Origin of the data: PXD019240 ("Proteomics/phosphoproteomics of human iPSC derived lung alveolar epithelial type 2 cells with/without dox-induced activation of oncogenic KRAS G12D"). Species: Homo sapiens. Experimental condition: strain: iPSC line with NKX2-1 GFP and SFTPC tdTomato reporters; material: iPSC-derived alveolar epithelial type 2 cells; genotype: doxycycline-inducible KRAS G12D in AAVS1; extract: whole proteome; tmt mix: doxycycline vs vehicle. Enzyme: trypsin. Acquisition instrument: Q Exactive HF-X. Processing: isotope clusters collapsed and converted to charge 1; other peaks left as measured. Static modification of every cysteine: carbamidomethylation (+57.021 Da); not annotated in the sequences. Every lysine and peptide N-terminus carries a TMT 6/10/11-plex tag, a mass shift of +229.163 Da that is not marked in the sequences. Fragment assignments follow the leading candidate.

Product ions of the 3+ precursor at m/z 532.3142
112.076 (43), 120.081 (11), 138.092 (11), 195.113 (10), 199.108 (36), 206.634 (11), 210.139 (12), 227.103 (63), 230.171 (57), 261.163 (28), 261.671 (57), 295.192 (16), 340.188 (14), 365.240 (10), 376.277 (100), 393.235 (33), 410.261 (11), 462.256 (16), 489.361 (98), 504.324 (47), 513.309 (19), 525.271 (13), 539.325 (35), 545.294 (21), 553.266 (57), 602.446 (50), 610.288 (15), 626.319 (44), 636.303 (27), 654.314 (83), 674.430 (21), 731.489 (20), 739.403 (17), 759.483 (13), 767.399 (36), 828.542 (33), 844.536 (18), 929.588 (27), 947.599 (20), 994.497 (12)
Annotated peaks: y1 376.277, y2 489.361, y3 602.446, y4 731.489, y5 828.542, b1 393.235, b2 553.266, b3 654.314, b4 767.399, b3-H2O 636.303, a1 365.240, a2 525.271, a3 626.319, a4 739.403, internal PE-CO 199.108, internal PE 227.103, internal LPE 340.188, tag ion 230.171
Proposed peptides:
1. YCTLPEILK - 99%
Formula: C68[13C]8H125N13[15N]2O19S | Matched intensity: 62% | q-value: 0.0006 | Residues the ladder does not order: none